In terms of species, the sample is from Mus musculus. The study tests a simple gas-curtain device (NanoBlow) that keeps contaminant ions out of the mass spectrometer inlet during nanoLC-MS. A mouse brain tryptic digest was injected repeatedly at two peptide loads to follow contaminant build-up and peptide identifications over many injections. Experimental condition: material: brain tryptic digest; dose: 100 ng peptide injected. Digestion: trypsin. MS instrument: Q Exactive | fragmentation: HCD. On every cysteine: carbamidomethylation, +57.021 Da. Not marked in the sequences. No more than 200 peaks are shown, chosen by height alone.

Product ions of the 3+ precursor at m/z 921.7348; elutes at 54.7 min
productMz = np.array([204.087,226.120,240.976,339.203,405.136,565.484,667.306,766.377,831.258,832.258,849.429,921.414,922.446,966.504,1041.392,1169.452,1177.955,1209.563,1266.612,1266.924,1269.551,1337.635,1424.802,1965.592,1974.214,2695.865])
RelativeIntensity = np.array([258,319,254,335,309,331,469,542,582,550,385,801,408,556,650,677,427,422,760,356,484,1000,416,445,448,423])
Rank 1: SCHGNCDPIQQEAGGGETVVTFEDR (confidence 90%)
Mods: only the fixed ones; Precursor mass error: +6.0 ppm; Intensity explained: 52%; From protein: Voltage-dependent R-type calcium channel subunit alpha-1E (Cacna1e, Q61290); Residues: 888-912; Taxon: Mus musculus; Precursor neutral mass: 2762.183 Da; Order not fixed by the main ion series: S1-D7, P8-I9, Q11-E12, G15-E17, T18-V19, T21-R25
Labelled peaks:
mz,ion
667.306,y5+
766.377,y6+
966.504,y8+
1209.563,y11+
1266.612,y12+
1337.635,y13+
831.258,b7+
1041.392,b9+
1169.452,b10+
339.203,internal PIQ
832.258,b7+ isotope